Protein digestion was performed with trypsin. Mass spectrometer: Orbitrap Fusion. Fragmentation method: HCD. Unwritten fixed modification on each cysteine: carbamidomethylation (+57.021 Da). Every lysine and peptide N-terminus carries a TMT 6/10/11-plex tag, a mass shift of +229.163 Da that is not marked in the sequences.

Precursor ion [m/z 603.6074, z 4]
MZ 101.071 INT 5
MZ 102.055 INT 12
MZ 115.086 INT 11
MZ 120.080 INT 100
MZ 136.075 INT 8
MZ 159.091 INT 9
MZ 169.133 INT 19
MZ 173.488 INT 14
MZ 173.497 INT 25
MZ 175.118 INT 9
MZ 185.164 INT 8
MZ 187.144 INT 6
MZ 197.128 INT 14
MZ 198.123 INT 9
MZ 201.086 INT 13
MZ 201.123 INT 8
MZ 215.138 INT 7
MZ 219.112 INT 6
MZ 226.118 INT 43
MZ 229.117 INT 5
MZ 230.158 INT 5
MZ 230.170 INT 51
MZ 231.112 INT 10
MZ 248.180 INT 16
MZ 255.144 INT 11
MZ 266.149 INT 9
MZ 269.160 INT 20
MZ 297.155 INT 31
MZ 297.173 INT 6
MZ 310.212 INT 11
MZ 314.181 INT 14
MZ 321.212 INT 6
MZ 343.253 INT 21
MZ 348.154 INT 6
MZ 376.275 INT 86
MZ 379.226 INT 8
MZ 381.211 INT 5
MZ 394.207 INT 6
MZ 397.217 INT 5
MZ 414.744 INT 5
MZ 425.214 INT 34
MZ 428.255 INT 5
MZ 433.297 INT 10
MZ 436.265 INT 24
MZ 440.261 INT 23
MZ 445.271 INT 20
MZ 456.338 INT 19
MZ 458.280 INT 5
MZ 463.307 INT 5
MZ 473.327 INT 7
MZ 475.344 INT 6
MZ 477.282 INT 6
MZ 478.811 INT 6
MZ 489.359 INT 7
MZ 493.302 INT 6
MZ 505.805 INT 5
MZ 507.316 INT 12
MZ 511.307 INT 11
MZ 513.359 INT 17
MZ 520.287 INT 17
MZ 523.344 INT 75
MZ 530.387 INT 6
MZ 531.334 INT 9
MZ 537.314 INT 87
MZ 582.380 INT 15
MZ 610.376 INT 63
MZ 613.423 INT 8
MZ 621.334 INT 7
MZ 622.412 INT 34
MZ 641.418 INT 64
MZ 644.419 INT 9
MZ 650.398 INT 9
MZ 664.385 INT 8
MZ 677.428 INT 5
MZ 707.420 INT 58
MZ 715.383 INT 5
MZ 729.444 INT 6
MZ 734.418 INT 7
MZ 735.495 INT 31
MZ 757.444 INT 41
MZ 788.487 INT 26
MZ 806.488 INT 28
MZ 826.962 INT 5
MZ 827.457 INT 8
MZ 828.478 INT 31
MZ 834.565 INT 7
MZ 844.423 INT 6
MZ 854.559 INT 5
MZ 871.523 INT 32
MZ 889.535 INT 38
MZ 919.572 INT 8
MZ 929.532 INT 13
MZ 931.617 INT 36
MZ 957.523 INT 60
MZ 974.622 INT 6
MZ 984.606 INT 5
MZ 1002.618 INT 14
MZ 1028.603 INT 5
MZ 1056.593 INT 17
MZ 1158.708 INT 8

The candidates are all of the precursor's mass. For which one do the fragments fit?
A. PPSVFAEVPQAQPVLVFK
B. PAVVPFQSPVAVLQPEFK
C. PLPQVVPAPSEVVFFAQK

Candidate A.

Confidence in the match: 99%
Fragment matches:
y1 376.28
y2 523.34
y3 622.41
y4 735.50
y5 834.57
y6 931.62
b3 511.31
b4 610.38
b5 757.44
b6 828.48
b7 957.52
b8 1056.59
b3-H2O 493.30
a4 582.38
a5 729.44
a7 929.53
a8 1028.60
internal PQA 297.16
internal PVL 310.21
internal FAE 348.15
internal PQAQ 425.21
internal PQAQPV 621.33
imm(Q) 101.07
imm(E) 102.06
imm(F) 120.08
intact tag 230.17